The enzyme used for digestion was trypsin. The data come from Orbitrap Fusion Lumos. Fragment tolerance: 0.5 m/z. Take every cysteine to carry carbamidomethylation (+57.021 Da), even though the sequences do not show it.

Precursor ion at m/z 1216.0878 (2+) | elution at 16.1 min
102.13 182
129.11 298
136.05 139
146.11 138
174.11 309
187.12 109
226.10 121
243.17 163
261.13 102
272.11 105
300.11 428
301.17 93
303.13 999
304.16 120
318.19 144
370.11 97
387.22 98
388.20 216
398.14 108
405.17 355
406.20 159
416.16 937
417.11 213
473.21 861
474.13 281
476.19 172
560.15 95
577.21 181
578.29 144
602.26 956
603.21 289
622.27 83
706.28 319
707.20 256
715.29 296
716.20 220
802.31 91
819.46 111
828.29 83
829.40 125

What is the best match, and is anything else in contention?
{"[+42.0106]-MELGELLYNKSEYIETASGNK": "99%"}

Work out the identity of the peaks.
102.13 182 unassigned
129.11 298 y1-H2O+
136.05 139 imm(Y)
146.11 138 a1+
174.11 309 b1+
187.12 109 unassigned
226.10 121 unassigned
243.17 163 y2-H2O+
261.13 102 y2+
272.11 105 unassigned
300.11 428 y3-H2O+
301.17 93 unassigned
303.13 999 b2+
304.16 120 unassigned
318.19 144 y3+
370.11 97 unassigned
387.22 98 y4-H2O+
388.20 216 a3+ or y4-NH3+
398.14 108 b3-H2O+
405.17 355 y4+
406.20 159 unassigned
416.16 937 b3+
417.11 213 b3+ 13C
473.21 861 b4+
474.13 281 b4+ 13C
476.19 172 y5+
560.15 95 unassigned
577.21 181 y6+
578.29 144 unassigned
602.26 956 b5+
603.21 289 b5+ 13C
622.27 83 unassigned
706.28 319 y7+
707.20 256 unassigned
715.29 296 b6+
716.20 220 unassigned
802.31 91 y14++ or y8-NH3+
819.46 111 y8+
828.29 83 b7+
829.40 125 unassigned

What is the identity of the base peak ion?
The ion observed at m/z 303.13 is b2+. It represents the first 2 residues (ME), charge 1+.

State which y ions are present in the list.
y2, y3, y4, y5, y6, y7 and y8.